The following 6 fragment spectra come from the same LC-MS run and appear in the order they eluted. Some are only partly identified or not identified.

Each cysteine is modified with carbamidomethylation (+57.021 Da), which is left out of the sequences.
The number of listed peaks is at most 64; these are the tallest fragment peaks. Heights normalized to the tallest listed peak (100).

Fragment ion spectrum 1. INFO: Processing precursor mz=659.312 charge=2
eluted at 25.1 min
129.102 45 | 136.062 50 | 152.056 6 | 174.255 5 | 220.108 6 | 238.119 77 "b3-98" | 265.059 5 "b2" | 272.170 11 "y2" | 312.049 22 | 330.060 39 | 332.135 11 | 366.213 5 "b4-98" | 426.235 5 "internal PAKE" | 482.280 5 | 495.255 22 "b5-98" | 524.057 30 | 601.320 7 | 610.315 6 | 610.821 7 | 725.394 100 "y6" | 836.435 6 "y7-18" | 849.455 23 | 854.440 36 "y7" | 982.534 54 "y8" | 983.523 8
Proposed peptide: S[+79.9663]PAKEPVEQPR, very strong, 99%
Calculated monoisotopic mass: 1316.6126 Da
Order taken from the database: S1-P2, P6-Q9, P10-R11

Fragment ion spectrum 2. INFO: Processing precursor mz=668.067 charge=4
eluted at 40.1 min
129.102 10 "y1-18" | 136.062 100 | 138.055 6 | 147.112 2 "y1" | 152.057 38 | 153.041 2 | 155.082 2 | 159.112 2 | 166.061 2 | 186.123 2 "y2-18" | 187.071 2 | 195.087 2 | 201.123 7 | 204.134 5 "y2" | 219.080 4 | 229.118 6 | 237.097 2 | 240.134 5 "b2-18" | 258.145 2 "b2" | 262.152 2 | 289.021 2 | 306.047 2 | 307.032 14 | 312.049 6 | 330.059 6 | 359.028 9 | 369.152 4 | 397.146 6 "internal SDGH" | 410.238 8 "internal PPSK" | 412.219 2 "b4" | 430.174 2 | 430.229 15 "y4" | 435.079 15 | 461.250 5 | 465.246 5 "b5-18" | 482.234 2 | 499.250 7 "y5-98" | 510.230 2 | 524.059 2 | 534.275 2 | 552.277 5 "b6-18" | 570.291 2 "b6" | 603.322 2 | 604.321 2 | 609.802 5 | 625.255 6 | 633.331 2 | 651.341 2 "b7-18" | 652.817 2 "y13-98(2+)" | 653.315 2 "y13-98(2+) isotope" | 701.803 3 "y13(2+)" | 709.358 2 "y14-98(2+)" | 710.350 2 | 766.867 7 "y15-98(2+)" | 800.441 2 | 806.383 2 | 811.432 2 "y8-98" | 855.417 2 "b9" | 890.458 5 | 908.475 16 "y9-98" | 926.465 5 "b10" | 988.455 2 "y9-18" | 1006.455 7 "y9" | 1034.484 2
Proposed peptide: EKGPASVEGALDLSDGHPPSKS[+79.9663]PEGK, strong, 90%; else EKGPASVEGALDLSDGHPPS[+79.9663]KSPEGK, very weak, 5%
Too few site-determining ions to place the modification firmly.
Calculated monoisotopic mass: 2668.2382 Da
Order taken from the database: E1-K2, G3-P4, A5-S6, V7-G9, L11-L13, S14-H17, P18-S22, P23-E24

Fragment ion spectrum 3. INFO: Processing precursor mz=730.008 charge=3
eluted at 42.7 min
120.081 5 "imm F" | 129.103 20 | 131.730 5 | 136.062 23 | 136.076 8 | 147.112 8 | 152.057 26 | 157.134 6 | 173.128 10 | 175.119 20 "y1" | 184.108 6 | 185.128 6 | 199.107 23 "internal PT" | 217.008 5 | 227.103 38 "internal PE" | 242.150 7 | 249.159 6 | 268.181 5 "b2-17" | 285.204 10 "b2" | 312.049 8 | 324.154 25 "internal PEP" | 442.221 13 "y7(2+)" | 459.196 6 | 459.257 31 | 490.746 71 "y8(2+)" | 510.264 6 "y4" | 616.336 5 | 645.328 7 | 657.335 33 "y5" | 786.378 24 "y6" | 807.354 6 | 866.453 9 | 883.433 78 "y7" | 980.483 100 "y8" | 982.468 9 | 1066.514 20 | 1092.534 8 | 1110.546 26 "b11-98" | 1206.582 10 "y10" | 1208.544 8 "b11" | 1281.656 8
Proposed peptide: KRPTSASSS[+79.9663]PEPPEFSTFR, weak, 50%; else KRPTS[+79.9663]ASSSPEPPEFSTFR, very weak, 10%; else KRPTSAS[+79.9663]SSPEPPEFSTFR, very weak, 10%; else KRPTSASS[+79.9663]SPEPPEFSTFR, very weak, 10%
Too few site-determining ions to place the modification firmly.

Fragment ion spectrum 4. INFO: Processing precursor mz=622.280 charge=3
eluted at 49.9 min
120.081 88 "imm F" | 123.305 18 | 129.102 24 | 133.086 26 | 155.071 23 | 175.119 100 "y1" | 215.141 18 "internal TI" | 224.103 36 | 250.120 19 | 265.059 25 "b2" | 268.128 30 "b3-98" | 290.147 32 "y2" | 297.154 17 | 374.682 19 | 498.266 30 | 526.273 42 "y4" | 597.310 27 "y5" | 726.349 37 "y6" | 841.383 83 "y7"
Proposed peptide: S[+79.9663]PTIGFNNLDEAHVDR, strong, 90%; else SPT[+79.9663]IGFNNLDEAHVDR, very weak, 5%
Too few site-determining ions to place the modification firmly.
Calculated monoisotopic mass: 1863.8153 Da
Order taken from the database: S1-P2, T3-L9, H13-V14

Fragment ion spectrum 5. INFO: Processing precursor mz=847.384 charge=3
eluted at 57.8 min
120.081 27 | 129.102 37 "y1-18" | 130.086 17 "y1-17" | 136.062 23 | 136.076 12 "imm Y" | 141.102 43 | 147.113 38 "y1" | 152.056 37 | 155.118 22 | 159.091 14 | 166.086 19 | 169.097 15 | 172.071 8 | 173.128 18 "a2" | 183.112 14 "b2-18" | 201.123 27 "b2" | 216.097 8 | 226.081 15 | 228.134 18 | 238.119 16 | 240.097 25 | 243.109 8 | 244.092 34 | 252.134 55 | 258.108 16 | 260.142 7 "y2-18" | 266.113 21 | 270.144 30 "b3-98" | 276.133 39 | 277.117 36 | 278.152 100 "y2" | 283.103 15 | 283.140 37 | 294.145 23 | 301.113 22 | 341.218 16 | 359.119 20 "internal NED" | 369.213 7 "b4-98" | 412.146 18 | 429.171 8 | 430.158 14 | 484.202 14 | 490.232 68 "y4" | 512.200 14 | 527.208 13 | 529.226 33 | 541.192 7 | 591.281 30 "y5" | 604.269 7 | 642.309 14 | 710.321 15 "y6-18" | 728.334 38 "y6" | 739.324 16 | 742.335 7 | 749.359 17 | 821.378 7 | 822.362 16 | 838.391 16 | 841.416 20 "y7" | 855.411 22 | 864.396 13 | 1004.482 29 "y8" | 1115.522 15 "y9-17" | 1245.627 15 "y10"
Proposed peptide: LSS[+79.9663]VNEDLDNQLQYLHTPDMK, moderate, 75%; else LS[+79.9663]SVNEDLDNQLQYLHTPDMK, very weak, 25%
Too few site-determining ions to place the modification firmly.

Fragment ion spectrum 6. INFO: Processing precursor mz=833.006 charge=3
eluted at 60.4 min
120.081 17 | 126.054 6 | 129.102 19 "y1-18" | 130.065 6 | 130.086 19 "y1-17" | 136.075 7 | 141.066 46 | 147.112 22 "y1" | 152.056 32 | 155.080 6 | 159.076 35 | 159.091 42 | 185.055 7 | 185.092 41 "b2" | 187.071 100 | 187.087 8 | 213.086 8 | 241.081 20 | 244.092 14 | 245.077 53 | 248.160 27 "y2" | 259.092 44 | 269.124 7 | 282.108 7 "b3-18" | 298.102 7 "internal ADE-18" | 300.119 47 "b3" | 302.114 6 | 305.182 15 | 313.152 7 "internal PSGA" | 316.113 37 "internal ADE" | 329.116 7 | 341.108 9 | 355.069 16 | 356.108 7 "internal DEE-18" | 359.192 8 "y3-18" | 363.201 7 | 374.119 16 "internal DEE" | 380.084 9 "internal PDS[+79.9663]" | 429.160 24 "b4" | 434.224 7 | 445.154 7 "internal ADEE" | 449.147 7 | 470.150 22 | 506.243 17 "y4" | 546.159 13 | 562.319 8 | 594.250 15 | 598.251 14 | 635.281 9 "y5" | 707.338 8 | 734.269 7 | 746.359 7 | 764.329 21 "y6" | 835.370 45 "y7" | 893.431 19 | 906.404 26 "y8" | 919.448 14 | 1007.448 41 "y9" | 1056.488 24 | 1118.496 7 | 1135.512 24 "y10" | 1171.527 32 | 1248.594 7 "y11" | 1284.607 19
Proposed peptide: [+42.0106]-AADEEPDS[+79.9663]PSGALQTAAEEEETK, moderate, 80%; else [+42.0106]-AADEEPDSPS[+79.9663]GALQTAAEEEETK, very weak, 20%
Too few site-determining ions to place the modification firmly.

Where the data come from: Organism(s): Mus musculus. Sample conditions: material: CD11b+ myeloid bone marrow cells; genotype: Ptpn11 D61G heterozygous; time: 2 h; medium: serum-free medium; extract: TiO2-enriched phosphopeptides. Cleaved with trypsin. Mass spectrometer used: Q Exactive.